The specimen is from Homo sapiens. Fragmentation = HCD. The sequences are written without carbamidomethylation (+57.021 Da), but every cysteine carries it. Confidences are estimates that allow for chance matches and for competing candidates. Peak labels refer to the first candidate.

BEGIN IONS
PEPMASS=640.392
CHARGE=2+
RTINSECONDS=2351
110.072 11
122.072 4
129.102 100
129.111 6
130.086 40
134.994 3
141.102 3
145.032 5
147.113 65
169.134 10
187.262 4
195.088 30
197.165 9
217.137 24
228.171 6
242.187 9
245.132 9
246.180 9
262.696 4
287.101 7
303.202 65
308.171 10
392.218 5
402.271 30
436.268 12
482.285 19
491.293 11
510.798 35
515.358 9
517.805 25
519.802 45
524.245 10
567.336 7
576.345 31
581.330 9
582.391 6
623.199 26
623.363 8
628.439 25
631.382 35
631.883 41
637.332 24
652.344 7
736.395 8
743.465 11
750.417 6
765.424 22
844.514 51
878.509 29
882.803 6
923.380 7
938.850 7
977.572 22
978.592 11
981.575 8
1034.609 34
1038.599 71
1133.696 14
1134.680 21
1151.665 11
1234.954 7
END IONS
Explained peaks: y(1)-H2O+ = 129.102 | y(10)+ = 1038.599 | y(1)+ = 147.113 | y(3)+ = 303.202 | y(8)+ = 844.514 | y(10)++ = 519.802 | prec-NH3++ = 631.883 | y(1)-NH3+ = 130.086 | y(10)-H2O++ = 510.798 | prec-H2O++ = 631.382 | b(10)+ = 1034.609 | y(11)++ = 576.345 | int(GH) = 195.088 | y(4)+ = 402.271 | b(8)+ = 878.509 | b(10)++ = 517.805 | y(6)+ = 628.439 | b(7)+ = 765.424 | b(9)+ = 977.572 | y(9)-H2O++ = 482.285 | b(4)+ = 436.268 | y(9)++ = 491.293 | y(7)+ = 743.465 | y(11)+ = 1151.665 | H immonium = 110.072 | int(LGH) = 308.171 | y(5)+ = 515.358 | y(2)+ = 246.180 | b(2)+ = 242.187 | y(9)+ = 981.575 | b(11)++ = 567.336 | b(6)+ = 652.344 | y(2)-H2O+ = 228.171
Candidate: KLGHTDILVGVK
Est. probability: 0.99
PTMs: none; Elemental formula: C58H102N16O16; Calculated mass: 1278.7660 Da; Matched intensity: 78%; Species: Homo sapiens